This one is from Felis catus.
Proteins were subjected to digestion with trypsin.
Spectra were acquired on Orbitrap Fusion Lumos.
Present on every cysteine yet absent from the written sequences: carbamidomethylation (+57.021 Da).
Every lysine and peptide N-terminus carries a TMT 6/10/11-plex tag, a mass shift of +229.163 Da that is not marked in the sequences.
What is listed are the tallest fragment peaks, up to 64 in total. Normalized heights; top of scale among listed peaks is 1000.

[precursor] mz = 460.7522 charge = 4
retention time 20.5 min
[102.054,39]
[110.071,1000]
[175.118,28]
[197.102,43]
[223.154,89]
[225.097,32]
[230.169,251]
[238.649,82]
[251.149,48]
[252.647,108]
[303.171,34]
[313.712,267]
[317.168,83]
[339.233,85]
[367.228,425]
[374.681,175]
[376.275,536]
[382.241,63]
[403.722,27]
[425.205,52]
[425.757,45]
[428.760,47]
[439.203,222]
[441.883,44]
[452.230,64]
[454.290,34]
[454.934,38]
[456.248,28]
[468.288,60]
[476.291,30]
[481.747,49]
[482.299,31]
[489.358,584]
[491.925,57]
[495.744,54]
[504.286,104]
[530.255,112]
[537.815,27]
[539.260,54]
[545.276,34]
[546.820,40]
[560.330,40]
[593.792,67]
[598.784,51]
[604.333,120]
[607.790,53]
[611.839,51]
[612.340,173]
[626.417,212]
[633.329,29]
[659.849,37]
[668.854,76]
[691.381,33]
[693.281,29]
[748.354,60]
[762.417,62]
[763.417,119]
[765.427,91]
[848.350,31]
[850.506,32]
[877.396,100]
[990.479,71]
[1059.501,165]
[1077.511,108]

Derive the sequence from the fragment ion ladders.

Neutral mass 1838.980 Da (precursor m/z 460.7522, 4+).

y series, reading in from the C-terminus, initial value water plus a proton (19.018):
y1 376.275: +357.257 = K(+229.16)
y2 489.358: +113.083 = L/I
y3 626.417: +137.059 = H
y5 850.506: +224.089 = a mass that would fit H + S
Final y -> MH+: 989.48 = a gap (residues unknown)

b series, N-terminal residue first, counted from a proton (1.007):
b1 367.228: +366.221 = H with the terminal +229.16
b2 504.286: +137.058 = H
b3 633.329: +129.043 = E
b4 748.354: +115.025 = D
b5 877.396: +129.042 = E
b6 990.479: +113.083 = L/I
b7 1077.511: +87.032 = S

The complement of y 626.417 lies 137.07 from b 1077.511: H

The matched peptide is HHEDEISHHIK, calculated mass 1838.979 Da. Caveat: nothing in these steps tells L from I.

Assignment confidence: 0.99
Peaks accounted for:
  102.054 immonium E
  110.071 immonium H
  197.102 internal SH-CO
  223.154 internal HI-CO
  225.097 internal SH
  230.169 whole tag
  251.149 internal HI
  252.647 b2^2
  313.712 y3^2
  317.168 b3^2
  339.233 a1
  367.228 b1
  374.681 b4^2
  376.275 y1
  382.241 y4^2
  425.757 y5^2
  439.203 b5^2
  456.248 precursor-H2O^4
  476.291 a2
  482.299 y6^2
  489.358 y2
  491.925 y10^3
  495.744 b6^2
  504.286 b2
  530.255 b7-H2O^2
  537.815 y7-H2O^2
  539.260 b7^2
  546.820 y7^2
  598.784 b8-H2O^2
  604.333 y8^2
  607.790 b8^2
  626.417 y3
  633.329 b3
  659.849 y9-H2O^2
  668.854 y9^2
  748.354 b4
  850.506 y5
  877.396 b5
  990.479 b6
  1059.501 b7-H2O
  1077.511 b7